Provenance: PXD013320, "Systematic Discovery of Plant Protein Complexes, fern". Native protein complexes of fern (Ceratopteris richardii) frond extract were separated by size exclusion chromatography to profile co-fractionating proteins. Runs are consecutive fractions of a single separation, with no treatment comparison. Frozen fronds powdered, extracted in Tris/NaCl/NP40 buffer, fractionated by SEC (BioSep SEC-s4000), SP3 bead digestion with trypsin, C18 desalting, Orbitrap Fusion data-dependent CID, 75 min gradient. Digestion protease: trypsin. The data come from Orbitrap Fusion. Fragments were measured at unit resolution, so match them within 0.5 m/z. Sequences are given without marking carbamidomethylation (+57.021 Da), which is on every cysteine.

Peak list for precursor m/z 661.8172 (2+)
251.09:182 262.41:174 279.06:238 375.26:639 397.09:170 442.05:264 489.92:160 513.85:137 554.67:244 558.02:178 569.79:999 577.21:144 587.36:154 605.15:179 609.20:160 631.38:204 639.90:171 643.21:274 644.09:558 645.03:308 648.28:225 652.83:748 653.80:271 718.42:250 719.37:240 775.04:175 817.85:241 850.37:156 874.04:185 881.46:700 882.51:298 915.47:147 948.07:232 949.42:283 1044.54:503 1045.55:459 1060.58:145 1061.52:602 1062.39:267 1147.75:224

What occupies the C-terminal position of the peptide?
R, arginine.

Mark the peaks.
375.26 = y3; 718.42 = y6; 881.46 = y7; 1044.54 = y8; 279.06 = b2; 442.05 = b3; 605.15 = b4; 1061.52 = b8; 587.36 = b4-H2O; 251.09 = a2; 577.21 = a4; 652.83 = precursor-H2O 2+; 882.51 = y7 13C; 1062.39 = b8 13C

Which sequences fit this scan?
1. DYYYTELLSR: 99%

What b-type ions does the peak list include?
b2, b3, b4 and b8.